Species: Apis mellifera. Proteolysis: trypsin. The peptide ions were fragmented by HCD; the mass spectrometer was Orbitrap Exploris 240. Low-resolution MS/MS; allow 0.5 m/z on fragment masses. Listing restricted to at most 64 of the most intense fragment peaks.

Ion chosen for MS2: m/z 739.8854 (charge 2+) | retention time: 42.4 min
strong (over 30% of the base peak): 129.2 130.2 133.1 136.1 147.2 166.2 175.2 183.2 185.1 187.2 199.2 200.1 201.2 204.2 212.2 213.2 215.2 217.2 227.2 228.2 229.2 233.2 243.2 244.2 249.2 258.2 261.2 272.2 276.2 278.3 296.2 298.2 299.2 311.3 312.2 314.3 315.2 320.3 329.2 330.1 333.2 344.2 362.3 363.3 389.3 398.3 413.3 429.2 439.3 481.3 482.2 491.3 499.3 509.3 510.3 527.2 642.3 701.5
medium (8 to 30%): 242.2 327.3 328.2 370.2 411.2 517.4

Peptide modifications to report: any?
Negative.

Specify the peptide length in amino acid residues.
Number of residues: 13.

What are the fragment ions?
[(133.1, "y1+"), (204.2, "y2+"), (642.3, "y6+"), (261.2, "b2+"), (362.3, "b3+"), (509.3, "b4+"), (413.3, "y4-H2O+"), (243.2, "b2-H2O+"), (344.2, "b3-H2O+"), (491.3, "b4-H2O+"), (233.2, "a2+")]

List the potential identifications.
FLTFIQSPNVQAN
Confidence: 99%
Also possible: none

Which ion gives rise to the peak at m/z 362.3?
That peak, m/z 362.3, is b3+: the first 3 residues (FLT), charge 1+.

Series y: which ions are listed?
y1, y2 and y6.